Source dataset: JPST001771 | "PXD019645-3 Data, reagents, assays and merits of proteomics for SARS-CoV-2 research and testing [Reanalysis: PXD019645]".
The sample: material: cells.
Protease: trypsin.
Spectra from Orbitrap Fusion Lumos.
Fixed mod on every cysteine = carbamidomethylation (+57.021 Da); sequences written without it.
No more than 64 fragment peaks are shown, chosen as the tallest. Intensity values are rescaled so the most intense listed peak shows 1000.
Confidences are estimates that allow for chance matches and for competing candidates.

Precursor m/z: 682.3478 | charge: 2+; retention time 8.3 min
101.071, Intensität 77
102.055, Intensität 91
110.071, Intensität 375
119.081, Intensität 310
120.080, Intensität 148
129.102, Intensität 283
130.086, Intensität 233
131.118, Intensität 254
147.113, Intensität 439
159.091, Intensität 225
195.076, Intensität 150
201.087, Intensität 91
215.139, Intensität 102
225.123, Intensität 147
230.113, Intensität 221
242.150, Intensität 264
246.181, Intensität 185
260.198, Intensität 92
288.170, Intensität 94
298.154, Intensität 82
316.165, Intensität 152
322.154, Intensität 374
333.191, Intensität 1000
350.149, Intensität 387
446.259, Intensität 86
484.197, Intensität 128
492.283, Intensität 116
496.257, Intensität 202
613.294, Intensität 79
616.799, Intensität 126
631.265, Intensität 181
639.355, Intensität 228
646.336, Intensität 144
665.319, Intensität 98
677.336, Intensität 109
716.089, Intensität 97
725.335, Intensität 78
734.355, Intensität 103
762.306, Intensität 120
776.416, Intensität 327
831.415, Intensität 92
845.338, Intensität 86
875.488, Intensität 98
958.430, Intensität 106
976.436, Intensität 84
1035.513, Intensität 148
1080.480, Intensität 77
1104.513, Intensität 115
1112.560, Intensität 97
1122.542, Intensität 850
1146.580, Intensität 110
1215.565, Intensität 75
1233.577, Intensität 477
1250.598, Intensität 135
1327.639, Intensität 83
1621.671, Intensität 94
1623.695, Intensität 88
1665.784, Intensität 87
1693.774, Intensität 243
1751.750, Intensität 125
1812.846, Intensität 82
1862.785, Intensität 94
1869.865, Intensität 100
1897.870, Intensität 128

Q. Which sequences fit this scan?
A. IQSCVHFMTLK (confidence 99%)

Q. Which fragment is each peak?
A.
101.071 imm. Q
110.071 imm. H
120.080 imm. F
129.102 y1-H2O
130.086 y1-NH3
147.113 y1
225.123 b2-NH3
242.150 b2
260.198 y2
484.197 int(SCVH)
492.283 y4
616.799 y10-H2O++
639.355 y5
725.335 b6
776.416 y6
875.488 y7
1035.513 y8
1104.513 b9
1122.542 y9
1233.577 y10-NH3
1250.598 y10

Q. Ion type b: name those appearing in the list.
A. b2, b6 and b9.

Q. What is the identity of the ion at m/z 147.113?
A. The peak at m/z 147.113 belongs to y1, i.e. the last residue (K), charge 1+.

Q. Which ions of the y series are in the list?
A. y1, y2, y4, y5, y6, y7, y8, y9 and y10.